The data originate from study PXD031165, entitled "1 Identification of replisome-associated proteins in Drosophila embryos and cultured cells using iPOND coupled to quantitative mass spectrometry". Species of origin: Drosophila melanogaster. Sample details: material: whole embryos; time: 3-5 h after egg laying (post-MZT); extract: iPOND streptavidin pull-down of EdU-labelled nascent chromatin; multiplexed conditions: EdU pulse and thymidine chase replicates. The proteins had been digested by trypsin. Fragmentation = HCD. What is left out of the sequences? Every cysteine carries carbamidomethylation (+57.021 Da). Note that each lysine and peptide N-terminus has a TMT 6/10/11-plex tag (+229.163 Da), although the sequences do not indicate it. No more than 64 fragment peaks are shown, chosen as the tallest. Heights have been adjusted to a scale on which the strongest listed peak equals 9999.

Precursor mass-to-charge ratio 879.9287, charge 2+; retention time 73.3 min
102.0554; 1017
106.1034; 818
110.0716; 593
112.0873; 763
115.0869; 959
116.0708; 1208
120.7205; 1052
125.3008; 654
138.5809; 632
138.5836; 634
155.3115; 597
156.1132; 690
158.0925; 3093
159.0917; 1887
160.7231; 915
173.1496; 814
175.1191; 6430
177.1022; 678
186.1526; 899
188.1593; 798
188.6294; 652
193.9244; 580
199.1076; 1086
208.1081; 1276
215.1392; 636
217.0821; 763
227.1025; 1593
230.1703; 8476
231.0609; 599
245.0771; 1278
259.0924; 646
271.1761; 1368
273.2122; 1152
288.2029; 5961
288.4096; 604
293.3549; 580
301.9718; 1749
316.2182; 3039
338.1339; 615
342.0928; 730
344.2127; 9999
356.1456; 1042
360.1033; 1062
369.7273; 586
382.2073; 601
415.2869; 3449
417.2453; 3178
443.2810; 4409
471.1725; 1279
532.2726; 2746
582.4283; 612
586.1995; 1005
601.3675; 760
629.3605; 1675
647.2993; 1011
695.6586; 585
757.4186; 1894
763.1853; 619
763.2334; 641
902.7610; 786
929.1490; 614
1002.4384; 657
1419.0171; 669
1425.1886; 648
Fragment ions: 102.0554 (imm E) | 112.0873 (imm R-17) | 158.0925 (y1-17) | 159.0917 (imm W) | 175.1191 (y1) | 199.1076 (int PE-28) | 217.0821 (int ED-28) | 227.1025 (int PE) | 230.1703 (whole tag) | 231.0609 (int DD) | 245.0771 (int ED) | 259.0924 (int EE) | 271.1761 (y2-17) | 288.2029 (y2) | 316.2182 (a1) | 338.1339 (int PEE-18) | 342.0928 (int EDD-18) | 344.2127 (b1) | 356.1456 (int PEE) | 360.1033 (int EDD) | 415.2869 (a2) | 417.2453 (y3) | 443.2810 (b2) | 471.1725 (int PEED) | 532.2726 (y4) | 586.1995 (int PEEDD) | 601.3675 (a3) | 629.3605 (b3) | 647.2993 (y5) | 757.4186 (b4) | 1002.4384 (y8)
First choice: NVWQPEEDDELR, 0.99
PTMs: only the fixed ones
Elemental formula: C73[13C]4H116N19[15N]O27
Monoisotopic mass: 1757.8423 Da
Precursor error: +0.3 ppm
Intensity explained: 74%
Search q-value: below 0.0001
Protein match: TIM2 protein (timeout, Q9NAX2)
Residues: 897-908
Species: Drosophila melanogaster
Measured neutral mass: 1757.843 Da
Residues whose order the peaks leave open: P5-E7